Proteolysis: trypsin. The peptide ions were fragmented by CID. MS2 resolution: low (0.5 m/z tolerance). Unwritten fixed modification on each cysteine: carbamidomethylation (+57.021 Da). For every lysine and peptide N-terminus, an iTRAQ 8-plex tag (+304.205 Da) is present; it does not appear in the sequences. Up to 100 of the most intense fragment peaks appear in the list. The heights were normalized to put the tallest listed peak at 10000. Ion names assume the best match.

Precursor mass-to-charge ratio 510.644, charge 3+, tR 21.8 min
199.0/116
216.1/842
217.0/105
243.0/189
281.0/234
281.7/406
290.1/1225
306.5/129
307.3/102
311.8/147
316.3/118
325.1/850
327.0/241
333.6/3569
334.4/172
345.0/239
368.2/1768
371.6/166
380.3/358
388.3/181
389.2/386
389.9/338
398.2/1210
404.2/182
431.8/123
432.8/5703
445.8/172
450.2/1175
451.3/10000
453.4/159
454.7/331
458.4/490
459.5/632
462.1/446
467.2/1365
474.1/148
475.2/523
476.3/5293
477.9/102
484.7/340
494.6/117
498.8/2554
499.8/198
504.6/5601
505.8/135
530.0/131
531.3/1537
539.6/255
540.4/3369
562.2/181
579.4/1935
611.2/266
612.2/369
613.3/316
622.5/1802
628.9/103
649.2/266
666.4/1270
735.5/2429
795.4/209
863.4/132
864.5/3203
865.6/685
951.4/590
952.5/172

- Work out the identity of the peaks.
  290.1	y2++
333.6	y3++
368.2	b4++
398.2	y4++
432.8	b5++
451.3	y1
454.7	y5++
467.2	b6-H2O++
476.3	b6++
504.6	p-H2O+++
531.3	b7-H2O++
540.4	b7++
579.4	y2
622.5	b3
666.4	y3
735.5	b4
795.4	y4
864.5	b5
865.6	b5 iso1

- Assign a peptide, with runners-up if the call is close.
  - VAFLESQK - 0.99

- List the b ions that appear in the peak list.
  b3, b4, b5, b6 and b7.

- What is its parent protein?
  NADPH--cytochrome P450 reductase (NCP1, P16603), residues 556 to 563.

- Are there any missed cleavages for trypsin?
  Zero missed sites.

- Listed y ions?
  y1, y2, y3, y4 and y5.